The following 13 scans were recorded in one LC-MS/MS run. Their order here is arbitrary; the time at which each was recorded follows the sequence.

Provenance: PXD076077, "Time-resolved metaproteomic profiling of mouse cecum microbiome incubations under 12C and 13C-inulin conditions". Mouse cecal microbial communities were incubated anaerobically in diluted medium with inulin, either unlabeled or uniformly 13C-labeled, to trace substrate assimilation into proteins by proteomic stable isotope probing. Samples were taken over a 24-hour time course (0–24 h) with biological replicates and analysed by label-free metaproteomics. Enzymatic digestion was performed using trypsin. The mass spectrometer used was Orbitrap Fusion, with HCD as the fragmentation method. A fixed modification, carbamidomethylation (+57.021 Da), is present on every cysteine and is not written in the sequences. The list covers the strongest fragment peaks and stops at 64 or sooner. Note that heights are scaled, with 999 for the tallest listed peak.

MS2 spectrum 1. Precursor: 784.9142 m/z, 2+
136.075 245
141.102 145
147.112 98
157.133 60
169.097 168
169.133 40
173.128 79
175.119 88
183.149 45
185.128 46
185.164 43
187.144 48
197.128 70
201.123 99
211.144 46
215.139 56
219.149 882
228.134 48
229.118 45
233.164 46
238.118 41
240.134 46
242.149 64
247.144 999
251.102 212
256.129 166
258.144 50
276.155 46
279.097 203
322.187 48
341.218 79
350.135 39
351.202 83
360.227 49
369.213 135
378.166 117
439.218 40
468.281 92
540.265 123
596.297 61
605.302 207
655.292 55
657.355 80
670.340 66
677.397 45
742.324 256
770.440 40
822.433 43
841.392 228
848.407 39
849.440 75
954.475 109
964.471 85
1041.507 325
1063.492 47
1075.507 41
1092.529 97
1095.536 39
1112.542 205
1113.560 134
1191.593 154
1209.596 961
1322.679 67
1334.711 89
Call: VFIPASLVSDTYEK - high, 99%
Fragment assignments: 147.112 (y1), 276.155 (y2), 439.218 (y3), 540.265 (y4), 655.292 (y5), 742.324 (y6), 841.392 (y7), 954.475 (y8), 1041.507 (y9), 1112.542 (y10), 1209.596 (y11), 605.302 (y11++), 1322.679 (y12), 247.144 (b2), 360.227 (b3), 258.144 (y2-H2O), 1191.593 (y11-H2O), 596.297 (y11-H2O++), 219.149 (a2), 141.102 (internal PA-CO), 169.097 (internal PA), 173.128 (internal SL-CO), 183.149 (internal IP-CO), 201.123 (internal SL), 211.144 (internal IP), 238.118 (internal PAS-H2O), 256.129 (internal PAS), 369.213 (internal IPAS), 468.281 (internal PASLV), 136.075 (Imm-Y)
RT (min): 59.5

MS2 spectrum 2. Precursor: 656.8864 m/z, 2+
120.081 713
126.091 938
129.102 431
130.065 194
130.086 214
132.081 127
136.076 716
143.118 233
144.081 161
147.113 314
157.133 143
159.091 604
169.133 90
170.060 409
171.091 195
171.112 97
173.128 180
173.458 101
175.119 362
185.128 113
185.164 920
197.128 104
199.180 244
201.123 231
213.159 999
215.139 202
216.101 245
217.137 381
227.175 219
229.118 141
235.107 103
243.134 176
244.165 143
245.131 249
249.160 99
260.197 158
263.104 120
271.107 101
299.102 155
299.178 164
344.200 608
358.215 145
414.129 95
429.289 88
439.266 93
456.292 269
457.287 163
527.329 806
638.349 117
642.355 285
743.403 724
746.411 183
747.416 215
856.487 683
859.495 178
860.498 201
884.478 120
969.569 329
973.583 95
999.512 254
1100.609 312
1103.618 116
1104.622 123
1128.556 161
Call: LVMLLTDAPAIR - high, 99%
Fragment assignments: 175.119 (y1), 456.292 (y4), 527.329 (y5), 642.355 (y6), 743.403 (y7), 856.487 (y8), 969.569 (y9), 1100.609 (y10), 213.159 (b2), 344.200 (b3), 457.287 (b4), 185.164 (a2), 429.289 (a4), 358.215 (internal MLL)
RT (min): 61.4

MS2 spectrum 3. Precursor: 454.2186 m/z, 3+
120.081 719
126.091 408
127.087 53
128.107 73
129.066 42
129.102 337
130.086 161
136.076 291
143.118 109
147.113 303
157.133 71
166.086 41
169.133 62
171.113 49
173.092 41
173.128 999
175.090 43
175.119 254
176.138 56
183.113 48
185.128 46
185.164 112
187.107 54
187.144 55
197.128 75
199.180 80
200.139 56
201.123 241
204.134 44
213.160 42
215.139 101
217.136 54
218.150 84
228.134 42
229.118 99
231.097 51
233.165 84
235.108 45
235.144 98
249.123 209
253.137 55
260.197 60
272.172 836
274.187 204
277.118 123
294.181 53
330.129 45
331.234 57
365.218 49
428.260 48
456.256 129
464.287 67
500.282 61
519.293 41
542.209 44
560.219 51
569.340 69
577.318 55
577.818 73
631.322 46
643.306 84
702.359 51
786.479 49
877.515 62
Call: TEEEAVAMIDPR - high, 99%
Fragment assignments: 175.119 (y1), 272.172 (y2), 500.282 (y4), 631.322 (y5), 702.359 (y6), 231.097 (b2), 560.219 (b5), 542.209 (b5-H2O)
RT (min): 37.7

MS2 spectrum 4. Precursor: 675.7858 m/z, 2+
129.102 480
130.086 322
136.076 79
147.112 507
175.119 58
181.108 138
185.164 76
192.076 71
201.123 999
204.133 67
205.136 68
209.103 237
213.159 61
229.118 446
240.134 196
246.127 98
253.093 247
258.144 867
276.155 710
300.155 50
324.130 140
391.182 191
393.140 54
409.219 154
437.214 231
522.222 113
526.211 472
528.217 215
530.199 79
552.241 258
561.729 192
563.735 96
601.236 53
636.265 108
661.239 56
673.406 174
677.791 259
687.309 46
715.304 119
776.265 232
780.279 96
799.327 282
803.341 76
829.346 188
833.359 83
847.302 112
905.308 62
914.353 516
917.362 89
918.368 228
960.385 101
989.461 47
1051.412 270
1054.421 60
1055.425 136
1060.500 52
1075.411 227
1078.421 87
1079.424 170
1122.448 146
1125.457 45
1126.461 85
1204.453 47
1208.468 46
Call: DLAHDYNMDEK - high, 99%
Fragment assignments: 147.112 (y1), 276.155 (y2), 391.182 (y3), 522.222 (y4), 636.265 (y5), 799.327 (y6), 914.353 (y7), 1051.412 (y8), 526.211 (y8++), 1122.448 (y9), 561.729 (y9++), 229.118 (b2), 300.155 (b3), 437.214 (b4), 552.241 (b5), 715.304 (b6), 829.346 (b7), 960.385 (b8), 1075.411 (b9), 1204.453 (b10), 129.102 (y1-H2O), 130.086 (y1-NH3), 258.144 (y2-H2O), 201.123 (a2), 409.219 (a4), 687.309 (a6), 181.108 (internal AH-CO), 209.103 (internal AH), 253.093 (internal HD), 324.130 (internal AHD), 393.140 (internal DYN), 530.199 (internal HDYN), 136.076 (Imm-Y)
RT (min): 21.2

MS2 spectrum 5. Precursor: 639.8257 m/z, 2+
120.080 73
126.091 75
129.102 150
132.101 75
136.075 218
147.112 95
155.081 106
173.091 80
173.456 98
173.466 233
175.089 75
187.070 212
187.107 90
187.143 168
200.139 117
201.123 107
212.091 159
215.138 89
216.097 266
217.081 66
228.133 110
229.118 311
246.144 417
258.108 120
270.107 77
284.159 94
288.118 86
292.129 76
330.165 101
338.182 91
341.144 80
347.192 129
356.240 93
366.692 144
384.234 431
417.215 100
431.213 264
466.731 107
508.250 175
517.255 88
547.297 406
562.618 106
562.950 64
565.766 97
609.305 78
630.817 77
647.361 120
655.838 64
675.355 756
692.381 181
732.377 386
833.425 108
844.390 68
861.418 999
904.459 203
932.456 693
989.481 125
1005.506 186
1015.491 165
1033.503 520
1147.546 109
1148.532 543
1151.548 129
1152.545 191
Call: RGAVYQGEATNL - high, 99%
Fragment assignments: 132.101 (y1), 246.144 (y2), 347.192 (y3), 384.234 (b4), 547.297 (b5), 675.355 (b6), 338.182 (b6++), 732.377 (b7), 366.692 (b7++), 861.418 (b8), 431.213 (b8++), 932.456 (b9), 466.731 (b9++), 1033.503 (b10), 517.255 (b10++), 1147.546 (b11), 228.133 (y2-H2O), 229.118 (y2-NH3), 330.165 (y3-NH3), 844.390 (b8-NH3), 1015.491 (b10-H2O), 508.250 (b10-H2O++), 565.766 (b11-NH3++), 356.240 (a4), 647.361 (a6), 833.425 (a8), 904.459 (a9), 1005.506 (a10), 630.817 (prec-H2O++), 155.081 (internal AT-H2O), 173.091 (internal AT), 187.070 (internal GE), 216.097 (internal TN), 258.108 (internal GEA), 292.129 (internal YQ), 136.075 (Imm-Y)
RT (min): 22.3

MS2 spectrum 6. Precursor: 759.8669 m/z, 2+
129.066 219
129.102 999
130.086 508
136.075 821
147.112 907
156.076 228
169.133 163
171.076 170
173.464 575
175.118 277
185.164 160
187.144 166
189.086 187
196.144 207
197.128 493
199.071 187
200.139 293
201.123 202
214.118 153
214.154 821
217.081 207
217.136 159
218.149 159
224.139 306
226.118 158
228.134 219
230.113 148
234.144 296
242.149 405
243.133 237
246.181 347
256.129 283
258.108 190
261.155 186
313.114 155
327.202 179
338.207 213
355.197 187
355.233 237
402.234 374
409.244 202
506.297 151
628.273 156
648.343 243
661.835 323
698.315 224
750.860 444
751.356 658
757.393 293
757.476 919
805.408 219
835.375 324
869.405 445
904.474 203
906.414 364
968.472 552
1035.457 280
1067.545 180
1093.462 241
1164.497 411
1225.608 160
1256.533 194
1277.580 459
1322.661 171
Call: QLLEEAHCEYVK - high, 99%
Fragment assignments: 147.112 (y1), 246.181 (y2), 409.244 (y3), 698.315 (y5), 835.375 (y6), 906.414 (y7), 1035.457 (y8), 1164.497 (y9), 1277.580 (y10), 242.149 (b2), 355.233 (b3), 129.102 (y1-H2O), 130.086 (y1-NH3), 224.139 (b2-H2O), 338.207 (b3-NH3), 1093.462 (b9-NH3), 1256.533 (b10-NH3), 628.273 (b10-H2O++), 214.154 (a2), 750.860 (prec-H2O++), 751.356 (prec-NH3++), 243.133 (internal LE), 136.075 (Imm-Y)
RT (min): 24.6

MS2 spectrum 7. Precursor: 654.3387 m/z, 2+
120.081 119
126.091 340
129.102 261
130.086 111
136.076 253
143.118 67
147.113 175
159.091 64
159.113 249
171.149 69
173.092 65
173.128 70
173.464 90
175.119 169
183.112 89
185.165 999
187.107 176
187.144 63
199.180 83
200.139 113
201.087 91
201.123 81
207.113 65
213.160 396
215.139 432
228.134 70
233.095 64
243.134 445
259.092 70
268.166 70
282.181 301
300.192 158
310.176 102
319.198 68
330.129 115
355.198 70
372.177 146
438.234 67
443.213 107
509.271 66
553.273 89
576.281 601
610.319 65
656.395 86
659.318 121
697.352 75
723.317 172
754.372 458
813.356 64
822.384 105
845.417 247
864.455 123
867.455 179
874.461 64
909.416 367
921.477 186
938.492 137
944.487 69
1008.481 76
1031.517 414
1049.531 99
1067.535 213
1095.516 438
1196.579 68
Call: IVSVSVM[Oxidation]PCTAK - high, 99%
Fragment assignments: 147.113 (y1), 319.198 (y3), 576.281 (y5), 723.317 (y6), 822.384 (y7), 909.416 (y8), 1008.481 (y9), 1095.516 (y10), 213.160 (b2), 300.192 (b3), 129.102 (y1-H2O), 130.086 (y1-NH3), 200.139 (y2-H2O), 201.123 (y2-NH3), 659.318 (y6-CH4SO), 845.417 (y8-CH4SO), 944.487 (y9-CH4SO), 1031.517 (y10-CH4SO), 282.181 (b3-H2O), 185.165 (a2)
Apparently also in the isolation window: IEEALGSTAQYK [z=2] - 243.134 (b2), 310.176 (y2), 372.177 (b3), 438.234 (y3), 443.213 (b4), 509.271 (y4), 610.319 (y5), 697.352 (y6), 754.372 (y7), 867.455 (y8), 938.492 (y9), 1067.535 (y10), 1196.579 (y11)
RT (min): 23.3

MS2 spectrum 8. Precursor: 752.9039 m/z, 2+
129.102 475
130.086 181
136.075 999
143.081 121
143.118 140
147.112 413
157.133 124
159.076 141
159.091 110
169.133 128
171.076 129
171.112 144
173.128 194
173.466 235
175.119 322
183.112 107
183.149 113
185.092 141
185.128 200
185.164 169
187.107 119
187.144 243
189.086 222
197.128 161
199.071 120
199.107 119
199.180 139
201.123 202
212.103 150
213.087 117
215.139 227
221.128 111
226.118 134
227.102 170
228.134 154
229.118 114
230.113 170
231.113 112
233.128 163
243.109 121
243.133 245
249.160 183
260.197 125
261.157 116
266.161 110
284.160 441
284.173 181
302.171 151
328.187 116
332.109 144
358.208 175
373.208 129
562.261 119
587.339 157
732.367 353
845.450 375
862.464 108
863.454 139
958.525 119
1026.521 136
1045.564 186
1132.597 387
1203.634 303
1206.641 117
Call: STIASSIIGLYDHK - high, 99%
Fragment assignments: 147.112 (y1), 284.173 (y2), 562.261 (y4), 732.367 (y6), 845.450 (y7), 958.525 (y8), 1045.564 (y9), 1132.597 (y10), 1203.634 (y11), 189.086 (b2), 302.171 (b3), 373.208 (b4), 129.102 (y1-H2O), 130.086 (y1-NH3), 266.161 (y2-H2O), 171.076 (b2-H2O), 284.160 (b3-H2O), 136.075 (Imm-Y)
RT (min): 56.4

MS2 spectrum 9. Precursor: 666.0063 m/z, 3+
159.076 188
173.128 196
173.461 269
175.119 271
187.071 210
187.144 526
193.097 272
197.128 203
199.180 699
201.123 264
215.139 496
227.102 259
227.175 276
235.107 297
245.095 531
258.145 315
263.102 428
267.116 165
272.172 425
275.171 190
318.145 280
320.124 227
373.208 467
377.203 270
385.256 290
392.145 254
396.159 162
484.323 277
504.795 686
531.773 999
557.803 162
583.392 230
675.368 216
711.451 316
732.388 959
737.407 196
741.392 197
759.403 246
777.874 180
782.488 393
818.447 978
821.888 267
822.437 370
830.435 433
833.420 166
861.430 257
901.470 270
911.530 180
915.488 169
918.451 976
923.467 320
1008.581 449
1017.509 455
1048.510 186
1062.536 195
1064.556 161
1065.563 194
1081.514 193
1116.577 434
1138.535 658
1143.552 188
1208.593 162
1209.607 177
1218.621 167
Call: LIGSAPGYVGYGEGGQLTEK - high, 99%
Fragment assignments: 377.203 (y3), 675.368 (y6), 732.388 (y7), 861.430 (y8), 918.451 (y9), 1081.514 (y10), 1138.535 (y11), 777.874 (y15++), 227.175 (b2), 759.403 (b8), 915.488 (b10), 258.145 (y2-H2O), 741.392 (b8-H2O), 199.180 (a2), 318.145 (internal PGY)
RT (min): 44.0

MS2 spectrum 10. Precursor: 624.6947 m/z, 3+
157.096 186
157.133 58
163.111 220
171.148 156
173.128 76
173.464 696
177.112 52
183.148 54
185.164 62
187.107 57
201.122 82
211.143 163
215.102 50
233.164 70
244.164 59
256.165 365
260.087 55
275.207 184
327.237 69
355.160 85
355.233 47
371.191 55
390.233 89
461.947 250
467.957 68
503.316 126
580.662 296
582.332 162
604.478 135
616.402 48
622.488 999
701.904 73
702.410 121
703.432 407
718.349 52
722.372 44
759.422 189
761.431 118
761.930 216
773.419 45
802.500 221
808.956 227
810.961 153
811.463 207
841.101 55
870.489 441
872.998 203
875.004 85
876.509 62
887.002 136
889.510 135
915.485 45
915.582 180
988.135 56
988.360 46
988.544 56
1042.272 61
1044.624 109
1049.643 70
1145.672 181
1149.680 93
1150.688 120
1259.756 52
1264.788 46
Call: VGVVDGSLTELVSILDKK - high, 99%
Fragment assignments: 275.207 (y2), 390.233 (y3), 503.316 (y4), 616.402 (y5), 703.432 (y6), 802.500 (y7), 915.582 (y8), 1044.624 (y9), 1145.672 (y10), 701.904 (y13++), 759.422 (y14++), 808.956 (y15++), 887.002 (y17++), 157.096 (b2), 256.165 (b3), 355.233 (b4), 187.107 (y3-NH3++), 327.237 (a4), 260.087 (internal DGS), 371.191 (internal GVVD), 702.410 (y13++ iso1)
RT (min): 77.1

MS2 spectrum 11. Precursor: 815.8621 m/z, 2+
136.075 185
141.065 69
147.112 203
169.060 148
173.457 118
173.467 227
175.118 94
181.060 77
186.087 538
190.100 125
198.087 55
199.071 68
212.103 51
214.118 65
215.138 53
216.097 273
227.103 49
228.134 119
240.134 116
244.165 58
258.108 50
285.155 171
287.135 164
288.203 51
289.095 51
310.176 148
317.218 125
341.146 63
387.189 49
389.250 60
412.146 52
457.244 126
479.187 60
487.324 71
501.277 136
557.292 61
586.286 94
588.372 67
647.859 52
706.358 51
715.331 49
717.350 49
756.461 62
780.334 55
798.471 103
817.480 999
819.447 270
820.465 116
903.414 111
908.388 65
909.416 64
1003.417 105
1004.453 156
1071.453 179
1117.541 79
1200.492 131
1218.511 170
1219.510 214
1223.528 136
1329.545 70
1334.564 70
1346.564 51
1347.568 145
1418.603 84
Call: ANVQSQCQEEFYK - high, 99%
Fragment assignments: 147.112 (y1), 310.176 (y2), 457.244 (y3), 586.286 (y4), 715.331 (y5), 1003.417 (y7), 1218.511 (y9), 1346.564 (y10), 780.334 (y12++), 186.087 (b2), 285.155 (b3), 1200.492 (y9-H2O), 1329.545 (y10-NH3), 169.060 (b2-NH3), 136.075 (Imm-Y), 1219.510 (y9 iso1)
RT (min): 20.2

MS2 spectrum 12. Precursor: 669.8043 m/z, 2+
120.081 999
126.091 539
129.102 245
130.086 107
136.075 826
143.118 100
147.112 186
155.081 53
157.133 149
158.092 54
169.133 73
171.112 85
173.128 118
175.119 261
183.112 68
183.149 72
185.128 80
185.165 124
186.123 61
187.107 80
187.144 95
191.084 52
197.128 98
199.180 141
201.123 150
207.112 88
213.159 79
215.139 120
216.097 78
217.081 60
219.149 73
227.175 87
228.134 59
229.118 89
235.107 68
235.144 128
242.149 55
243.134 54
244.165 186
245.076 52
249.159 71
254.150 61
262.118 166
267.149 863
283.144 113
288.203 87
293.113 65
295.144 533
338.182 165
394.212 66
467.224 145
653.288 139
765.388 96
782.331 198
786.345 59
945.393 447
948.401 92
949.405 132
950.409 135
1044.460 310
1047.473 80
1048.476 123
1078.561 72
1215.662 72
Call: FFVYEADEYR - high, 99%
Fragment assignments: 175.119 (y1), 338.182 (y2), 467.224 (y3), 653.288 (y5), 782.331 (y6), 945.393 (y7), 1044.460 (y8), 295.144 (b2), 394.212 (b3), 158.092 (y1-NH3), 267.149 (a2), 217.081 (internal DE-CO), 245.076 (internal DE), 293.113 (internal YE), 120.081 (Imm-F), 136.075 (Imm-Y)
RT (min): 45.6

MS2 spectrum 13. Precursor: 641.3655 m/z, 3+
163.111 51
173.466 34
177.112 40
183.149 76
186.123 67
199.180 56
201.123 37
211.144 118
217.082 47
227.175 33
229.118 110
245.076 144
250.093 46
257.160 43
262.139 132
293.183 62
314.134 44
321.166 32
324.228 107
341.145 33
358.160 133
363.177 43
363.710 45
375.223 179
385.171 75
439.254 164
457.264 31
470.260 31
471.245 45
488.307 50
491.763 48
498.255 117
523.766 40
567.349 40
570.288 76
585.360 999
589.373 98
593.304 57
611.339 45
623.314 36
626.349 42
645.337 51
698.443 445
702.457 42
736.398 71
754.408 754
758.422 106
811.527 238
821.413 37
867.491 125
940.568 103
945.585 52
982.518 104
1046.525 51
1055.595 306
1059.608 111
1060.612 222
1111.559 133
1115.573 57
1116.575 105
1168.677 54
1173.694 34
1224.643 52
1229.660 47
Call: AGKPTDALIDELLPLLDK - high, 99%
Fragment assignments: 262.139 (y2), 375.223 (y3), 488.307 (y4), 585.360 (y5), 293.183 (y5++), 698.443 (y6), 811.527 (y7), 940.568 (y8), 1055.595 (y9), 1168.677 (y10), 257.160 (b3), 570.288 (b6), 321.166 (b7++), 754.408 (b8), 867.491 (b9), 982.518 (b10), 491.763 (b10++), 1111.559 (b11), 1224.643 (b12), 567.349 (y5-H2O), 623.314 (b7-H2O), 736.398 (b8-H2O), 183.149 (internal LP-CO), 186.123 (internal GK), 199.180 (internal LI-CO), 201.123 (internal ID-CO), 211.144 (internal LP), 217.082 (internal TD), 227.175 (internal LI), 229.118 (internal ID), 245.076 (internal DE), 314.134 (internal PTD), 324.228 (internal LLP), 358.160 (internal IDE), 385.171 (internal PTDA), 439.254 (internal PLLD), 471.245 (internal LIDE), 498.255 (internal PTDAL), 611.339 (internal PTDALI)
RT (min): 78.3